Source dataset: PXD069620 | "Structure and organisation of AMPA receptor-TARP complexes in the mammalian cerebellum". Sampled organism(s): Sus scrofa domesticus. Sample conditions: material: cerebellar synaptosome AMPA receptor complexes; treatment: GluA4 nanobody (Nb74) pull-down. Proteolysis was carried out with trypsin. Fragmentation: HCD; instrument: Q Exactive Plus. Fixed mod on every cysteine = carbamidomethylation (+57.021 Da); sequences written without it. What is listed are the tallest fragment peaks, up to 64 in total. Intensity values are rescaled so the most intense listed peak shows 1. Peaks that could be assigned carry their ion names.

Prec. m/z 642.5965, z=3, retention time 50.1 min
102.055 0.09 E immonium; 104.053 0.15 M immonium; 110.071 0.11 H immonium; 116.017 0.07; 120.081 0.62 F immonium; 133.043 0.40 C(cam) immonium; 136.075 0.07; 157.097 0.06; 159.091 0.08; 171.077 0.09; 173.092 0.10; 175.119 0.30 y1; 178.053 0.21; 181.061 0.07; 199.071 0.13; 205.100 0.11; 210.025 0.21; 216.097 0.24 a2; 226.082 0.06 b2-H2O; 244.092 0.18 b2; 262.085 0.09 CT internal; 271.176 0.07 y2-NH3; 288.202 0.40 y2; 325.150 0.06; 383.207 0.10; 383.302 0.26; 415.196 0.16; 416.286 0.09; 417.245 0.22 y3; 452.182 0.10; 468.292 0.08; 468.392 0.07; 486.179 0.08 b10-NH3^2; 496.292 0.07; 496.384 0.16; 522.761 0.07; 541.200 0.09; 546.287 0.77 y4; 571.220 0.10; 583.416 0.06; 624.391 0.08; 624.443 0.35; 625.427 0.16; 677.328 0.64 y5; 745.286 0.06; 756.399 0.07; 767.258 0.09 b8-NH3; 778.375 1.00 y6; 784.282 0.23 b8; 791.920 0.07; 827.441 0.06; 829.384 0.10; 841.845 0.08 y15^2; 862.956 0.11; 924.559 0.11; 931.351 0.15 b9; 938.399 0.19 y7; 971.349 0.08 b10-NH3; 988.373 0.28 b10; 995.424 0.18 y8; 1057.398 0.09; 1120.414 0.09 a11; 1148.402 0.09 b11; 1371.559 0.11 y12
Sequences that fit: {"NESSHGGDFGCTMEELR": "99%"}
Modifications: only the fixed ones; Elemental formula: C76H116N24O31S2; Mass error: -0.2 ppm; Share of listed intensity explained: 64%; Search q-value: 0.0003; Measured neutral mass: 1924.768 Da; Stretches of unproven order: N1-E2, S3-H5, G6-D8